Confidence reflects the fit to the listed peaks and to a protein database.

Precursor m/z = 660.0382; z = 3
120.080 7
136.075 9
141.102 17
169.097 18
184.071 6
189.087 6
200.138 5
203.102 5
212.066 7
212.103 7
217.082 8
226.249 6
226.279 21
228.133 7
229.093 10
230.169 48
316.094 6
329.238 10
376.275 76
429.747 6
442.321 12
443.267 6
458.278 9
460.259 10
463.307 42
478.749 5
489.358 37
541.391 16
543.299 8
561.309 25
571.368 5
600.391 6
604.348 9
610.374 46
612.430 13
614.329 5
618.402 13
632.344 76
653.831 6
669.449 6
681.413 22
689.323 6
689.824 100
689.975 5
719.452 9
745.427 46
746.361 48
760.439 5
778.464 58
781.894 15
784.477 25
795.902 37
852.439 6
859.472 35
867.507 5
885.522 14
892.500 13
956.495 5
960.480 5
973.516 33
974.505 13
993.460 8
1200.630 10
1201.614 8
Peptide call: (tmt)-TETAINNLNPAFSK(tmt) (high)
Modifications: a TMT 6/10/11-plex tag on the N-terminus and a TMT 6/10/11-plex tag on K14
Molecular formula: C82[13C]8H146N20[15N]2O27
Calculated mass: 1977.0937 Da
Error: -0.5 ppm
Bonds covered: 12 of 13
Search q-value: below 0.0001
Protein match: Copine-2 (CPNE2, Q96FN4)
Location: 64-77
Species: Homo sapiens
Measured neutral mass: 1977.093 Da
Interpreted peaks: immonium F = 120.08, int. PA-CO = 141.10, int. PA = 169.10, int. IN-CO = 200.14, int. NP = 212.10, int. IN = 228.13, int. NN = 229.09, cleaved tag = 230.17, y1 = 376.28, b2 = 460.26, y2 = 463.31, b3-H2O = 543.30, b3 = 561.31, a4 = 604.35, y3 = 610.37, b4-H2O = 614.33, b4 = 632.34, y4 = 681.41, b5 = 745.43, y5 = 778.46, b6 = 859.47, y6 = 892.50, b7 = 973.52, b9 = 1200.63

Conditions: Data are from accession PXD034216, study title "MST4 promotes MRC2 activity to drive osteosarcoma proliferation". Taxon: Homo sapiens. Experimental condition: strain: SaOS-2; material: osteosarcoma cells; tmt mix: MST4 overexpression and empty vector control, three replicates each. Enzyme: trypsin. Spectra were recorded on Orbitrap Fusion using HCD fragmentation.